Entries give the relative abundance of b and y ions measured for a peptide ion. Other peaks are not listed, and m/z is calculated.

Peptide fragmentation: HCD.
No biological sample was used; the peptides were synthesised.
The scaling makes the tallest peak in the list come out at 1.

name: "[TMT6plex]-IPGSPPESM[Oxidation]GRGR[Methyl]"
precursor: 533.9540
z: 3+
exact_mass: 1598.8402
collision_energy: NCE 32
moz: [189.1346,230.1430,246.1561,343.2543,347.1767,497.3285,508.7507,552.2667,580.7775,584.3605,629.3038,693.3461,706.3637,907.5087,919.4414]
h: [0.030,0.030,0.020,0.810,0.230,0.040,0.100,0.020,0.020,0.420,1.000,0.020,0.010,0.050,0.010]
assignment: ["y1","y4++","y2","b1","y6++","b3","y9++","y10++","y11++","b4","y12++","y6","b12++","b7","y8"]

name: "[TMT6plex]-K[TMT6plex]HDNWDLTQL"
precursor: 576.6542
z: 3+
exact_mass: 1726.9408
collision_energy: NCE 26
moz: [132.1019,260.1605,294.2177,361.2082,420.2606,477.2821,570.3217,587.4281,627.8352,684.3773,734.9011,798.9304]
h: [0.100,0.070,0.020,0.030,0.100,0.060,0.080,0.020,1.000,0.710,0.350,0.200]
assignment: ["y1","y2","b1++","y3","b3++","b4++","b5++","b1","b6++","b7++","b8++","b9++"]

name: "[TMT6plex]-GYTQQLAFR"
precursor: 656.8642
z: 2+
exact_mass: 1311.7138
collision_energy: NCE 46
moz: [175.1190,287.1917,322.1874,393.2245,450.2550,506.3085,551.3027,634.3671,679.3613,807.4199,863.4734,920.5039,991.5410,1026.5367]
h: [1.000,0.530,0.140,0.120,0.720,0.100,0.730,0.060,0.780,0.540,0.040,0.050,0.020,0.020]
assignment: ["y1","b1","y2","y3","b2","y4","b3","y5","b4","b5","y7","b6","b7","y8"]

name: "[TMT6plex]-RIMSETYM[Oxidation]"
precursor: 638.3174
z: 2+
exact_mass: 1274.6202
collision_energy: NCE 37
moz: [166.0532,329.1166,359.2176,386.2713,423.7389,430.1642,474.2627,499.3554,555.7944,630.3959,717.4279,846.4705,947.5182,1110.5815]
h: [1.000,0.360,0.080,0.140,0.730,0.030,0.900,0.040,0.520,0.050,0.050,0.410,0.440,0.090]
assignment: ["y1","y2","b4++","b1","b5++","y3","b6++","b2","b7++","b3","b4","b5","b6","b7"]

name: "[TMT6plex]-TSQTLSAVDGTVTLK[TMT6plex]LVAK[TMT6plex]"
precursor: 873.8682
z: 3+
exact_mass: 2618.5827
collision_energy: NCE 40
moz: [331.2179,376.2757,418.2499,447.3128,508.8653,546.3085,546.3813,565.4073,615.9311,647.3562,659.4653,665.4653,744.4999,760.4402,847.4723,851.5476,887.0662,918.5094,930.5822,981.0696,1016.7232,1017.5778,1037.6117,1132.6047,1230.8550,1290.6738]
h: [0.345,1.000,0.253,0.517,0.092,0.322,0.299,0.207,0.184,0.414,0.368,0.092,0.230,0.253,0.287,0.115,0.115,0.402,0.069,0.207,0.161,0.218,0.172,0.506,0.126,0.115]
assignment: ["b1","y1","b2","y2","y5++","b3","y3","y6++","y7++","b4","y4","y8++","y10++","b5","b6","y12++","y13++","b7","y14++","b15++","y5","b8","b16++","b9","y7","b11"]

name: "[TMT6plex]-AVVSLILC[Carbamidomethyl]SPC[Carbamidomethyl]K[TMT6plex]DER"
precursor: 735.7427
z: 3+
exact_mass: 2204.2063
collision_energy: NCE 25
moz: [175.1190,301.2073,304.1616,400.2757,419.1885,499.3441,517.2686,560.7845,586.3762,640.7999,697.3419,753.8839,812.5443,903.4762,925.6284,951.5333,953.0104,1016.0546,1085.6591,1172.6910,1280.5925,1393.6765]
h: [0.110,0.060,0.870,0.060,0.010,0.040,0.050,0.030,0.030,0.040,0.040,0.030,0.110,0.070,0.050,1.000,0.140,0.140,0.030,0.020,0.030,0.020]
assignment: ["y1","b1","y2","b2","y3","b3","y6++","y7++","b4","y8++","y9++","y10++","b6","y13++","b7","b13++","y14++","b14++","b8","b9","y8","y9"]

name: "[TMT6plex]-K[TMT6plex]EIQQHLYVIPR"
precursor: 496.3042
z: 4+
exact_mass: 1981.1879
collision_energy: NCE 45
moz: [175.1190,272.1717,294.2177,358.7390,385.2558,408.2485,415.2810,479.3103,484.3242,543.3396,587.4281,603.3660,611.8691,647.3875,716.4707,760.4716,829.5547,897.5305,957.6133,1085.6719]
h: [0.330,0.480,0.080,1.000,0.140,0.030,0.660,0.970,0.320,0.580,0.050,0.020,0.070,0.620,0.120,0.230,0.080,0.030,0.120,0.050]
assignment: ["y1","y2","b1++","b2++","y3","b6+++","b3++","b4++","y4","b5++","b1","b11+++","b6++","y5","b2","y6","b3","y7","b4","b5"]

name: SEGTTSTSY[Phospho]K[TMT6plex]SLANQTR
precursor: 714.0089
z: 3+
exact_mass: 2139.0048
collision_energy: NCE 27
moz: [175.1190,217.0819,274.1034,276.1666,375.1510,518.2681,573.8433,589.3052,695.3581,738.8741,789.3979,832.9139,883.4378,933.9616,962.4724]
h: [0.090,0.430,0.190,0.060,0.180,0.100,0.110,0.430,0.210,0.430,0.830,1.000,0.730,0.180,0.990]
assignment: ["y1","b2","b3","y2","b4","y4","y8++","y5","y9++","y10++","y11++","y12++","y13++","y14++","y15++"]

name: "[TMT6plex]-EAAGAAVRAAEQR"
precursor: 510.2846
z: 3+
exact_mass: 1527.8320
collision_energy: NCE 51
moz: [175.1190,303.1775,359.2128,365.7014,430.2499,432.2201,478.2798,501.2870,503.2572,513.7983,514.7834,549.3169,550.3020,558.3085,574.2944,585.8206,613.8382,629.3456,700.3827,799.4511]
h: [1.000,0.890,0.460,0.020,0.560,0.060,0.130,0.370,0.140,0.030,0.020,0.040,0.020,0.970,0.320,0.040,0.020,0.660,0.300,0.050]
assignment: ["y1","y2","b1","y6++","b2","y3","b8++","b3","y4","b9++","y10++","b10++","y11++","b4","y5","y12++","b11++","b5","b6","b7"]

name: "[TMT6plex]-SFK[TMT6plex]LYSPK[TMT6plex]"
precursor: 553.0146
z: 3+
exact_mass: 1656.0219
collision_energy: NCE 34
moz: [411.2679,467.8099,473.3285,549.3416,560.3605,592.8576,723.4238]
h: [0.500,0.500,0.750,1.000,0.500,0.750,0.250]
assignment: ["b3++","b4++","y2","b5++","y3","b6++","y4"]

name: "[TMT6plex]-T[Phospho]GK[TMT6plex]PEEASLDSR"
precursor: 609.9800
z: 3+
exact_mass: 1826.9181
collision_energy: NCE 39
moz: [175.1190,262.1510,377.1779,411.1842,413.2354,526.2831,590.8044,648.3311,709.3779,777.3737,783.8945,1003.4691]
h: [0.070,1.000,0.010,0.030,0.080,0.010,0.020,0.030,0.030,0.020,0.030,0.050]
assignment: ["y1","y2","y3","b1","b3++","b5++","b6++","y6","y11++","y7","b10++","y9"]

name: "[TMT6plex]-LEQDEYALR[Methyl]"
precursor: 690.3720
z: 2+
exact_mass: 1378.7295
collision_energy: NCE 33
moz: [189.1346,302.2187,343.2543,373.2558,472.2969,536.3191,600.3555,665.3617,715.3824,780.3887,844.4250,908.4472,1007.4883,1037.4899,1078.5254,1191.6095]
h: [1.000,0.050,0.370,0.060,0.310,0.260,0.120,0.660,0.650,0.090,0.530,0.190,0.290,0.270,0.520,0.250]
assignment: ["y1","y2","b1","y3","b2","y4","b3","y5","b4","y6","b5","y7","b6","y8","b7","b8"]

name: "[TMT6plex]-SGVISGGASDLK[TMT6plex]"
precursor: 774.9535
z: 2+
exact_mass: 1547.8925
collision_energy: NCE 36
moz: [317.2022,374.2237,376.2757,473.2921,489.3598,586.3762,604.3867,673.4082,691.4188,730.4297,762.4559,787.4511,819.4774,858.4882,876.4988,945.5203,963.5308,1060.5472,1076.6149,1173.6312,1175.6833,1232.7048]
h: [0.190,0.280,0.400,0.790,1.000,0.480,0.110,0.240,0.180,0.090,0.070,0.140,0.130,0.140,0.290,0.110,0.560,0.700,0.320,0.120,0.050,0.130]
assignment: ["b1","b2","y1","b3","y2","b4","y3","b5","y4","b6","y5","b7","y6","b8","y7","b9","y8","b10","y9","b11","y10","y11"]